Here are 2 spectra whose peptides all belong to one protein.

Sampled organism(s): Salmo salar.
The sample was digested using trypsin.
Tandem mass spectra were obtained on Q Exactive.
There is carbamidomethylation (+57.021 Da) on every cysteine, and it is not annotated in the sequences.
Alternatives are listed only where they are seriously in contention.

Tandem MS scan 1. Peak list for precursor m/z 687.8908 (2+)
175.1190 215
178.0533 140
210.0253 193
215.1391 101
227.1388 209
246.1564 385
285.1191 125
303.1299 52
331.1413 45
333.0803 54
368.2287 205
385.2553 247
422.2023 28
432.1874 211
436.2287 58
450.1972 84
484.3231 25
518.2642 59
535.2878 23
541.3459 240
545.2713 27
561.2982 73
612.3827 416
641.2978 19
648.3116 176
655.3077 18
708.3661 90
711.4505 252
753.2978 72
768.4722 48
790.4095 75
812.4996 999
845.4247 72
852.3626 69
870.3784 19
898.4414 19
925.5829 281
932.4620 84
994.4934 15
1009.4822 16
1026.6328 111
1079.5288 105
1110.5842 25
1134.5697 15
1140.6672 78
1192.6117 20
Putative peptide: FSNTITVAGVPIR
Reliability: 0.99
Fragment annotation: 175.1190 -> y1, 215.1391 -> int. TI, 285.1191 -> int. SNT-H2O, 303.1299 -> int. SNT, 331.1413 -> b3-H2O, 368.2287 -> y3-NH3, 385.2553 -> y3, 422.2023 -> a4, 432.1874 -> b4-H2O, 450.1972 -> b4, 484.3231 -> y4, 541.3459 -> y5, 545.2713 -> b5-H2O, 612.3827 -> y6, 711.4505 -> y7, 812.4996 -> y8, 925.5829 -> y9, 1026.6328 -> y10, 1140.6672 -> y11

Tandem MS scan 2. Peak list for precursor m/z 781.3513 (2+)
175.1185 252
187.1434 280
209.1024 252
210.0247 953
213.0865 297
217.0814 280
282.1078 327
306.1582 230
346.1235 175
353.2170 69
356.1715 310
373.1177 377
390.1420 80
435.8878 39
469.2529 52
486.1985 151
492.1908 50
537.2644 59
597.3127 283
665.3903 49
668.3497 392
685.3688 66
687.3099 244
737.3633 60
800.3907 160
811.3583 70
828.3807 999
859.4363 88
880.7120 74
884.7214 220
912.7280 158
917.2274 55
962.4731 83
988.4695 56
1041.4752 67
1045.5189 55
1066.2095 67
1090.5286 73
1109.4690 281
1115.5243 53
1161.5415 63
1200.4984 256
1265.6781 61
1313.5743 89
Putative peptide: AHFLQACPDCLVM
Reliability: 0.99
Fragment annotation: 209.1024 -> b2, 356.1715 -> b3, 373.1177 -> int. CPD, 469.2529 -> b4, 486.1985 -> int. PDCL, 597.3127 -> b5, 668.3497 -> b6, 800.3907 -> a7, 811.3583 -> b7-NH3, 828.3807 -> b7, 1200.4984 -> b10, 1313.5743 -> b11

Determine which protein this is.
Saxitoxin and tetrodotoxin-binding protein 1 (LOC106611802, A0A1S3SU51).

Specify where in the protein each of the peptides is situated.
AHFLQACPDCLVM (126-138), FSNTITVAGVPIR (140-152).

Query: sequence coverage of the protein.
Together they cover 26 out of 207 residues (13%).